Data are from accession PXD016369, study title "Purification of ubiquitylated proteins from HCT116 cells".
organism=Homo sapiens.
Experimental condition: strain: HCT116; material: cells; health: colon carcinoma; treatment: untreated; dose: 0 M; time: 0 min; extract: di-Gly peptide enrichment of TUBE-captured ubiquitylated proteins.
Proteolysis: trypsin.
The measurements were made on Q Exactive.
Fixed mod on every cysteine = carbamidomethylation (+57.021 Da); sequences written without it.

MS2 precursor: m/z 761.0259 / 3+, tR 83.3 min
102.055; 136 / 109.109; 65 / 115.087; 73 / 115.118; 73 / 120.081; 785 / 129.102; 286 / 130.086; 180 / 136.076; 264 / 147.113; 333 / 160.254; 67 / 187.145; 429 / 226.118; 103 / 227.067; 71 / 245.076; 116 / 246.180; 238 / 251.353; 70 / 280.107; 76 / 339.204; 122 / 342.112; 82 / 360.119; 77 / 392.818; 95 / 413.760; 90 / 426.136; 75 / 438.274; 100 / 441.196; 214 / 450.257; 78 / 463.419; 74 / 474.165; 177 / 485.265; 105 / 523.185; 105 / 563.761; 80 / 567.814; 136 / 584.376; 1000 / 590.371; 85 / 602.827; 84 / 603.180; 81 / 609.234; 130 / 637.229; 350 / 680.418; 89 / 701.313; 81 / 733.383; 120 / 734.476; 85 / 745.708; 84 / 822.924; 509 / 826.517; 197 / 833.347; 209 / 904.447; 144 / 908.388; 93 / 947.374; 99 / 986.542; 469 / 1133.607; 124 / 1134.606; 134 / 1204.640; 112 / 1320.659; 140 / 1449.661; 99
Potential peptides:
* NPM[Oxidation]DYPVEDAFCK[GG]PQLVK	confident
Modified residues: oxidation on M3 and a diglycine remnant of ubiquitin on K13
Molecular formula: C100H153N25O32S2
Calculated mass: 2280.0555 Da
Precursor error: +0.2 ppm
Cleavages seen: 10 of 17
From protein: Retinoic acid-induced protein 3 (GPRC5A, Q8NFJ5)
Residues the ladder does not order: N1-D4, P6-V7, E8-D9, P14-L16
What each peak is: 102.055 (E immonium); 120.081 (F immonium); 129.102 (y1-H2O+); 130.086 (y1-NH3+); 136.076 (Y immonium); 147.113 (y1+); 226.118 (int. PQ); 227.067 (int. ED-H2O); 245.076 (int. ED); 246.180 (y2+); 339.204 (int. PQL); 342.112 (b3-NH3+); 360.119 (int. PM[Oxidation]D); 413.760 (y6++); 441.196 (int. PVED); 474.165 (b4+); 485.265 (y7-NH3++); 523.185 (int. PM[Oxidation]DY); 584.376 (y5+); 602.827 (y9++); 609.234 (a5+); 637.229 (b5+); 822.924 (y13++); 826.517 (y6+); 833.347 (b7+); 904.447 (y14++); 986.542 (y7+); 1133.607 (y8+); 1134.606 (y8+ 13C); 1204.640 (y9+)